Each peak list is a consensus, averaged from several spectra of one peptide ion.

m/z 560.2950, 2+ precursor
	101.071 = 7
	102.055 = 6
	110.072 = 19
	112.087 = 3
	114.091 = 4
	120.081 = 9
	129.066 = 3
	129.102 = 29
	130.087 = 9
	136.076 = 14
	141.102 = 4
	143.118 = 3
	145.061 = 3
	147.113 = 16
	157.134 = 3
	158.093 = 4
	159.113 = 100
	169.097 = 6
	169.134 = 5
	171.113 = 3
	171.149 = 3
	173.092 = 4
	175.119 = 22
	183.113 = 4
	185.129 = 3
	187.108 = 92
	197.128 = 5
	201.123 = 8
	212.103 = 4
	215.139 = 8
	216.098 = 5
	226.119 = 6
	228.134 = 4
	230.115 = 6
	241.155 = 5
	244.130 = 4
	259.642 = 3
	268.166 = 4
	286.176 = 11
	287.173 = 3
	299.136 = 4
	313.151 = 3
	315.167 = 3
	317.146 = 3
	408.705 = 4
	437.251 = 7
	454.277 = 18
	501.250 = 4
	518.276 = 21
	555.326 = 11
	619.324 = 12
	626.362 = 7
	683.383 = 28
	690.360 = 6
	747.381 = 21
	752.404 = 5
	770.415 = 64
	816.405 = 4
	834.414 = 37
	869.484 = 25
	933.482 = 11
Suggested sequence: SVVSGATPVM[Oxidation]R (99%)
Share of listed intensity explained: 76%; Backbone bonds with an ion: 7 of 10; Source protein: Methionine--tRNA ligase (metG, P00959); Location: 176-186
Peak assignments:
| m/z | ion |
|---|---|
| 175.119 | y(1) |
| 518.276 | y(4) |
| 619.324 | y(5) |
| 690.360 | y(6) |
| 747.381 | y(7) |
| 834.414 | y(8) |
| 933.482 | y(9) |
| 187.108 | b(2) |
| 286.176 | b(3) |
| 158.093 | y(1)-NH3 |
| 454.277 | y(4)-CH4SO |
| 555.326 | y(5)-CH4SO |
| 626.362 | y(6)-CH4SO |
| 683.383 | y(7)-CH4SO |
| 770.415 | y(8)-CH4SO |
| 816.405 | y(8)-H2O |
| 408.705 | y(8)-H2O++ |
| 869.484 | y(9)-CH4SO |
| 169.097 | b(2)-H2O |
| 268.166 | b(3)-H2O |
| 159.113 | a(2) |
| 101.071 | int. GA-CO |
| 129.066 | int. GA |
| 145.061 | int. SG |
| 169.134 | int. PV-CO |
| 173.092 | int. AT |
| 197.128 | int. PV |
| 212.103 | int. GAT-H2O |
| 216.098 | int. SGA |
| 226.119 | int. VSG-H2O |
| 230.115 | int. GAT |
| 244.130 | int. VSG |
| 315.167 | int. VSGA |
| 317.146 | int. SGAT |
| 112.087 | Imm-R-NH3 |

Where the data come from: The sample is from Escherichia coli. Spectra were acquired by HCD fragmentation.